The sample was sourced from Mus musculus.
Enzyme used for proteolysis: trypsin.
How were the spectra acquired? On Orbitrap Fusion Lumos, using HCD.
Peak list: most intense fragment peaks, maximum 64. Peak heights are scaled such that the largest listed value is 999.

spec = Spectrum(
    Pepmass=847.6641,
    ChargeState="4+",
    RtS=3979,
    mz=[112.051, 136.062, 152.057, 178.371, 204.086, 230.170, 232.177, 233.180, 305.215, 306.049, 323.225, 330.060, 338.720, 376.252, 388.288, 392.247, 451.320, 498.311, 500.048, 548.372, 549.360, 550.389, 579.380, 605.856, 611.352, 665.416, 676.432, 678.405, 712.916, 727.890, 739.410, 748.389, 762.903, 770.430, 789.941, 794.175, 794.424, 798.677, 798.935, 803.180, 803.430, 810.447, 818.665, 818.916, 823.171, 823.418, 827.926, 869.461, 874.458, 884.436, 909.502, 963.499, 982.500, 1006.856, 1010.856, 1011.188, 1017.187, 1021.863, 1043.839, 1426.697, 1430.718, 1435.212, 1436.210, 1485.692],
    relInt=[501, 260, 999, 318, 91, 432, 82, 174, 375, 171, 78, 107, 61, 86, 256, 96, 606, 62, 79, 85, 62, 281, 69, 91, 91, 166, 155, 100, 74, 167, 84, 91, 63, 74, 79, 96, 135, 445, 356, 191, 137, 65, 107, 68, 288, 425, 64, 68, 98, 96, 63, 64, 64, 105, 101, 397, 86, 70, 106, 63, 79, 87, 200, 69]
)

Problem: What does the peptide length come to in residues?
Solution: Length: 18 residues.

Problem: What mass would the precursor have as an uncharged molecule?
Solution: 3386.627 Da, from (m/z − 1.00728) × 4.

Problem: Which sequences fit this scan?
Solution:
1) [TMTpro]-SGK[TMTpro]NSQEDS[Phospho]EDS[Phospho]EEK[TMTpro]DVK[TMTpro] | almost certain, 98%

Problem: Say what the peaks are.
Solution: 305.215 [intact tag] | 392.247 [b1] | 451.320 [y1] | 498.311 [b4^2+] | 549.360 [y4^2+] | 550.389 [y2] | 605.856 [b6^2+] | 665.416 [y3] | 678.405 [y6^2+] | 712.916 [y7-98^2+] | 727.890 [b8^2+] | 770.430 [y8-98^2+] | 823.171 [precursor-98^4+] | 823.418 [precursor-98^4+ isotope] | 884.436 [b11-98^2+]

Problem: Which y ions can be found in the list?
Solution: y1, y2, y3, y4 and y6.

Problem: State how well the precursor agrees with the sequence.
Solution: Calc. m/z 847.6641, error 0.0 ppm.